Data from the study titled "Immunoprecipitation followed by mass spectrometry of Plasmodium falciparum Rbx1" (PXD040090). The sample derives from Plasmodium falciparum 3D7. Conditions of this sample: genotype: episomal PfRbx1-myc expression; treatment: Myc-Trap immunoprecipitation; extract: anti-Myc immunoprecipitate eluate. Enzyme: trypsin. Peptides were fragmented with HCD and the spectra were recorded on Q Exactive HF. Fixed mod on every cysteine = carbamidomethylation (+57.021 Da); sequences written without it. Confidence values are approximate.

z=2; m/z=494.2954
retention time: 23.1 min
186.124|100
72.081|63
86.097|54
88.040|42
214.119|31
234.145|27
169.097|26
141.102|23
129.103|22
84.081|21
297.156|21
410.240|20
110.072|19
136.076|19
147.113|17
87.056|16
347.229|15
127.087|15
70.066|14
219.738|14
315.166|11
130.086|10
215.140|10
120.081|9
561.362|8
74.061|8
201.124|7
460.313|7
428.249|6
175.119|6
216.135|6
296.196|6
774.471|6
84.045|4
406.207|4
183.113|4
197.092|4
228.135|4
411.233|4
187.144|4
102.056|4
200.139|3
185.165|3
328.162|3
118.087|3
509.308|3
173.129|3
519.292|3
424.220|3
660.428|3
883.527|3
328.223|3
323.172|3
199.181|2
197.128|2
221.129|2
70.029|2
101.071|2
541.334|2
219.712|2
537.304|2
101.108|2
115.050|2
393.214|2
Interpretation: NVNVTLISK
Estimated confidence: 0.99
Modifications: none; Formula: C43H78N12O14; Matched intensity: 64%; Source protein: Apoptosis-inducing factor, putative (PF3D7_0720400, Q8IBP8); Species: Plasmodium falciparum; Neutral mass: 986.576 Da
Peak labels: a2 186.124; imm(V) 72.081; imm(L/I) 86.097; b2 214.119; y2 234.145; y1-H2O 129.103; imm(K-NH3) 84.081; internal-NVT-H2O 297.156; y1 147.113; a1 87.056; y3 347.229; internal-NVT 315.166; y1-NH3 130.086; internal-TL 215.140; y5 561.362; imm(T) 74.061; internal-VT 201.124; y4 460.313; internal-NVTL 428.249; y2-H2O 216.135; y7 774.471; internal-VT-H2O 183.113; b2-NH3 197.092; internal-TL-CO 187.144; b3 328.162; internal-VT-CO 173.129; y6 660.428; internal-TLI 328.223; internal-TL-H2O 197.128; imm(K) 101.108